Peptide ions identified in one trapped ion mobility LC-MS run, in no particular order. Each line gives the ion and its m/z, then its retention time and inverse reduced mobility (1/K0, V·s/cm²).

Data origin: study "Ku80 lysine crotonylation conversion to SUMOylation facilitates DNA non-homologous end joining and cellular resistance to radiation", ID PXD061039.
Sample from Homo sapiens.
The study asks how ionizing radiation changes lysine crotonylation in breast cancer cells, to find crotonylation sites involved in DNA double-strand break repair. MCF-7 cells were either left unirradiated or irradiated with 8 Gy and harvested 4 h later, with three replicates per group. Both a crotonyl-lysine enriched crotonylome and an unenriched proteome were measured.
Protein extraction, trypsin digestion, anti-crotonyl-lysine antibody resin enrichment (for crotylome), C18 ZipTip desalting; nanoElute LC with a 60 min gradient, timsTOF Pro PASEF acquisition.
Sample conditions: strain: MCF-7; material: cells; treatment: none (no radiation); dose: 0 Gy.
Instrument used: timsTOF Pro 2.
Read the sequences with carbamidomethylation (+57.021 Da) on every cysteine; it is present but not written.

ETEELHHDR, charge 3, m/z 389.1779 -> 1/K0 0.719, RT 9.7 min
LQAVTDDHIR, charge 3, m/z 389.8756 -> 1/K0 0.728, RT 17.8 min
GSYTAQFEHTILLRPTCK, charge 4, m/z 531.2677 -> 1/K0 0.854, RT 35.4 min
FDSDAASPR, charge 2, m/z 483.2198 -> 1/K0 0.820, RT 13.6 min
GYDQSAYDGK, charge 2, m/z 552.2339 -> 1/K0 0.863, RT 13.5 min